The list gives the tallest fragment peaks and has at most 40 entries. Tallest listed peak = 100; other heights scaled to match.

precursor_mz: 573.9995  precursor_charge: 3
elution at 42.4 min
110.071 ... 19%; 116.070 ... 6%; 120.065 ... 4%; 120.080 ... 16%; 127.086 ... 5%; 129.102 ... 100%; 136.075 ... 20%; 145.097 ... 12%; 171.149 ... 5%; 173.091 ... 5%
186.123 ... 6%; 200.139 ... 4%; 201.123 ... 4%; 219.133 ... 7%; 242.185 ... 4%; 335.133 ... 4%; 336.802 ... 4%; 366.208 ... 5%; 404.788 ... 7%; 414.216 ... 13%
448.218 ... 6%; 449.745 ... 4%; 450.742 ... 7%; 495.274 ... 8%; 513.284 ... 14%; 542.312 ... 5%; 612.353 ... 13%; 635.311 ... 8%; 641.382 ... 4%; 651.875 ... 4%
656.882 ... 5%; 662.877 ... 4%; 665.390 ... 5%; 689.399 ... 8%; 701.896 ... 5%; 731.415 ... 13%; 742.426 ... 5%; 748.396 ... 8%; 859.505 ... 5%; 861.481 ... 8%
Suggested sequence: TAKGYNLLKPMGKVVT
Est. probability: 99%
Alternatives: none
Modifications: none | Elemental formula: C78H134N20O21S | Calculated mass: 1718.9753 Da | Matched intensity: 41% | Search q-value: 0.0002 | Protein match: Synaptic vesicle membrane protein VAT-1 homolog (VAT1, Q99536) | Location: 269-284 | Neutral mass: 1718.977 Da
Peaks accounted for: 120.07 is y1+ | 136.08 is imm(Y) | 145.10 is a2+ | 173.09 is b2+ | 201.12 is y2-H2O+ | 219.13 is y2+ | 335.13 is internal-GYN | 366.21 is y7++ | 414.22 is internal-KPMG | 448.22 is internal-GYNL | 513.28 is internal-PMGKV | 612.35 is internal-PMGKVV | 635.31 is b6+ | 701.90 is b13++ | 731.42 is y7+ | 742.43 is b14-H2O++ | 748.40 is b7+ | 859.51 is y8+ | 861.48 is b8+

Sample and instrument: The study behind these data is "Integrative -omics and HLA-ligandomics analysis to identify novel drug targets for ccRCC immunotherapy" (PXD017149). Organism of origin: Homo sapiens. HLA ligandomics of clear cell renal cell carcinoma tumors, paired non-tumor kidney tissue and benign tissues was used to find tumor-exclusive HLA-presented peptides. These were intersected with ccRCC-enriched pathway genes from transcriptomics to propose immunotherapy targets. Keep in mind that nobody digested this sample with a protease before measuring it. Instrument used: LTQ Orbitrap. Fragmentation used: HCD.